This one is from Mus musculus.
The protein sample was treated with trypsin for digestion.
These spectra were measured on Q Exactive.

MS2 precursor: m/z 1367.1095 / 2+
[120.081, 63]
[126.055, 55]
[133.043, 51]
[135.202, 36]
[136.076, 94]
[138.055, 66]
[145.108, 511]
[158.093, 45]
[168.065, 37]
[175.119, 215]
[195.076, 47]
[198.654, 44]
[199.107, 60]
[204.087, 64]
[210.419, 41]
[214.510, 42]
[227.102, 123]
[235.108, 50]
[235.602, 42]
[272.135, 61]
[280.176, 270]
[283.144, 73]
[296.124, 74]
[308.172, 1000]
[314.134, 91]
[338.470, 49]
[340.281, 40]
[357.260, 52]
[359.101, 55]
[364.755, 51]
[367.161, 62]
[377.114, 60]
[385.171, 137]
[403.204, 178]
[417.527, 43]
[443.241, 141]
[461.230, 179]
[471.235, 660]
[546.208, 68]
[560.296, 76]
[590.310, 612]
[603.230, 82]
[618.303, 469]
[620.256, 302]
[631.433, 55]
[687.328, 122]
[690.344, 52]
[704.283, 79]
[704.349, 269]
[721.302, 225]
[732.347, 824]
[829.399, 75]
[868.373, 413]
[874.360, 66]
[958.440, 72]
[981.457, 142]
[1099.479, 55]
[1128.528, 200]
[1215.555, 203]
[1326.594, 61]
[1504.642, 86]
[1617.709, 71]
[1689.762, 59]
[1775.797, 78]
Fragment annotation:
mz,ion
175.119,y1
403.204,y4
620.256,y6
721.302,y7
868.373,y8
981.457,y9
1128.528,y10
1215.555,y11
1504.642,y13
1617.709,y14
308.172,b1
471.235,b2
618.303,b3
732.347,b4
829.399,b5
958.440,b6
158.093,y1-NH3
272.135,y2-NH3
546.208,y5-NH3
603.230,y6-NH3
704.283,y7-NH3
1326.594,y12-H2O
1099.479,b8-NH3
280.176,a1
443.241,a2
590.310,a3
704.349,a4
199.107,internal PE-CO
227.102,internal PE
235.108,internal SF
296.124,internal PES-H2O
314.134,internal PES
359.101,internal C[+57.0215]ES-H2O
377.114,internal C[+57.0215]ES
385.171,internal PESA
120.081,immonium F
133.043,immonium C(cam)
136.076,immonium Y
145.108,whole tag
Proposed sequence: [+144.1021]-YYFNPESALC[+57.0215]ESFIFTGC[+57.0215]GGNR
Match confidence: 99%
Runners-up: n/a
PTMs: an iTRAQ 4-plex tag on the N-terminus, carbamidomethylation on C10 and carbamidomethylation on C18
Precursor mass error: -2.8 ppm
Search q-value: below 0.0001
Precursor neutral mass: 2732.204 Da